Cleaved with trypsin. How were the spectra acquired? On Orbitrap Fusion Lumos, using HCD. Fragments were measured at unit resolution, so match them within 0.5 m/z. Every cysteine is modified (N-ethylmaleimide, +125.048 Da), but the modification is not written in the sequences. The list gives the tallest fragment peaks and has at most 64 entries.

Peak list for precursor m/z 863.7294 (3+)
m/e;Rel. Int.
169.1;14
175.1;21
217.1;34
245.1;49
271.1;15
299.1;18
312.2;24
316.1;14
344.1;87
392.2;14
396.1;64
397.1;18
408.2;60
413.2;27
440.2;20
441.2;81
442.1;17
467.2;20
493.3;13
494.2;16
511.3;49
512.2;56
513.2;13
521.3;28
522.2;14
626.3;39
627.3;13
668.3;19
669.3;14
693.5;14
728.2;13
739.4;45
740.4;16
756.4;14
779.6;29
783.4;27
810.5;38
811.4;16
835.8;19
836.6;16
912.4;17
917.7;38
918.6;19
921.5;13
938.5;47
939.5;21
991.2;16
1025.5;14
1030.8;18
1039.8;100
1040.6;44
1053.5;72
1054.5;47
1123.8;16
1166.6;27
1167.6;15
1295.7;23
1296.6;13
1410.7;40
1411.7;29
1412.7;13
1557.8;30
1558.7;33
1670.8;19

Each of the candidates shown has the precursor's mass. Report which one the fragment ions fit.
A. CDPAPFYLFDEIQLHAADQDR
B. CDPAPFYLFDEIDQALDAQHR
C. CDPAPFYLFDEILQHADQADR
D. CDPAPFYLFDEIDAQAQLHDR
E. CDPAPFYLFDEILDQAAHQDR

Answer: B
Count the b and y ions that match: 17 for A, 24 for B, 18 for C, 21 for D and 19 for E.

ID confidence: 0.99
Fragment assignments: y17++ or b17++ at 1039.8, b2+ at 344.1, b3+ at 441.2, y9+ at 1053.5, b4+ at 512.2, y4+ at 511.3, y9+ iso1 at 1054.5, y8+ at 938.5, y6+ at 739.4, y12+ at 1410.7, y5+ at 626.3, y15++ at 917.7, y7+ at 810.5, y13+ iso1 at 1558.7, y13+ at 1557.8, y13++ at 779.6, y12+ iso1 at 1411.7, a3+ at 413.2, y10+ at 1166.6, y2+ at 312.2, y11+ at 1295.7, y1+ at 175.1, y8+ iso1 at 939.5, y3+ at 440.2, y14+ at 1670.8, y14++ at 835.8, b3+ iso1 at 442.1, b4-H2O+ at 494.2, y19++ at 1123.8, y16++ at 991.2, y7+ iso1 at 811.4, y6+ iso1 at 740.4, y10+ iso1 at 1167.6, y17+++ at 693.5, a2+ at 316.1, b6+ at 756.4, y4-H2O+ at 493.3, b4+ iso1 at 513.2, y5+ iso1 at 627.3, y11+ iso1 at 1296.6, y8-NH3+ at 921.5